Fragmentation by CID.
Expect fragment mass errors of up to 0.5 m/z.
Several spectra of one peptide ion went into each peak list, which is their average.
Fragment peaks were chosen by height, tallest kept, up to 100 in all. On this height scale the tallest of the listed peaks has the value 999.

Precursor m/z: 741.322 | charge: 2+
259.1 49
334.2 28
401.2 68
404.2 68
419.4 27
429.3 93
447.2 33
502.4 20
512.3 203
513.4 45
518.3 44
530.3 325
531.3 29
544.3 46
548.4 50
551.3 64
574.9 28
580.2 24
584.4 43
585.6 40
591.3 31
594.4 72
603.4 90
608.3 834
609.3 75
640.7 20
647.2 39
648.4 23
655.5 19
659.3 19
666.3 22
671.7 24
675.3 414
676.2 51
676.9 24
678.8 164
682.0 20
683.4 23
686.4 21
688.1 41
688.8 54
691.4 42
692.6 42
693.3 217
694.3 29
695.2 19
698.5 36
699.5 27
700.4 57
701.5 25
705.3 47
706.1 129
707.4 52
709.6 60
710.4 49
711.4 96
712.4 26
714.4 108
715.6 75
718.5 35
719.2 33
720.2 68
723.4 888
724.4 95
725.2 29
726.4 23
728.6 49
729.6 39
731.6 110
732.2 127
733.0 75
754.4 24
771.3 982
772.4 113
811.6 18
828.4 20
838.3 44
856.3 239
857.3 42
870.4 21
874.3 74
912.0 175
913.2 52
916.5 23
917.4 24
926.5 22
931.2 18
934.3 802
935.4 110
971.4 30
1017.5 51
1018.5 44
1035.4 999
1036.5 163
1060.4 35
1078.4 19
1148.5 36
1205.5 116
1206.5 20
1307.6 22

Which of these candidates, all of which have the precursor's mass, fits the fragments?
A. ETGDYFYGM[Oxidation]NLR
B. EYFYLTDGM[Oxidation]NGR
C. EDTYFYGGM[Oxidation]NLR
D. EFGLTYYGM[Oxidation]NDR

D.

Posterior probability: 0.99
Marked peaks:
* 259.1 = b2-H2O
* 334.2 = b3
* 404.2 = y3
* 429.3 = b4-H2O
* 447.2 = b4
* 530.3 = b5-H2O
* 531.3 = b5-H2O isotope
* 548.4 = b5
* 551.3 = y4
* 591.3 = y5-NH3
* 603.4 = y10++
* 608.3 = y5
* 609.3 = y5 isotope
* 693.3 = b6-H2O
* 694.3 = b6-H2O isotope
* 711.4 = b6
* 712.4 = b6 isotope
* 732.2 = prec-H2O++
* 771.3 = y6
* 772.4 = y6 isotope
* 856.3 = b7-H2O
* 857.3 = b7-H2O isotope
* 874.3 = b7
* 917.4 = y7-NH3
* 934.3 = y7
* 935.4 = y7 isotope
* 1035.4 = y8
* 1036.5 = y8 isotope
* 1060.4 = b9-H2O
* 1078.4 = b9
* 1148.5 = y9
* 1205.5 = y10
* 1206.5 = y10 isotope
* 1307.6 = b11